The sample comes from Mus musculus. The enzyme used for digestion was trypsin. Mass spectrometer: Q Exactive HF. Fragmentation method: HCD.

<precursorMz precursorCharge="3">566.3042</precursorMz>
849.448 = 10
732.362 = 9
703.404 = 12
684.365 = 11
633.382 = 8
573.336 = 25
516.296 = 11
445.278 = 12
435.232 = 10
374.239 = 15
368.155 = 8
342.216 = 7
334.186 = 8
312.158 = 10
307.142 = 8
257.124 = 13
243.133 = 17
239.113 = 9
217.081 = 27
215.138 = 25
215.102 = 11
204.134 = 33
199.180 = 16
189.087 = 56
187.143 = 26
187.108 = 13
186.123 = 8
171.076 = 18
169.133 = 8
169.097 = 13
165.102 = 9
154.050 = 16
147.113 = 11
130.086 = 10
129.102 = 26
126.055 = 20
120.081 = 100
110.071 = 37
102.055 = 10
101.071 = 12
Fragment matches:
147.11  y1
204.13  y2
374.24  y4
445.28  y5
573.34  y7
217.08  b2
849.45  b8
129.10  y1-H2O
130.09  y1-NH3
186.12  y2-H2O
187.11  y2-NH3
684.37  y8-NH3
732.36  b7-H2O
189.09  a2
239.11  internal-HT
257.12  internal-QGA
334.19  internal-PVH
435.23  internal-PVHT
101.07  Q immonium
102.06  E immonium
110.07  H immonium
120.08  F immonium
Shortlist:
  SEPVHTVVFQGAAGIGK, probability 0.90
Monoisotopic mass: 1695.8944 Da
Precursor mass error: -2.1 ppm
Share of listed intensity explained: 66%
Observed mass: 1695.891 Da
Stretches of unproven order: S1-E2, P3-V8, F9-Q10, G11-A12, G14-I15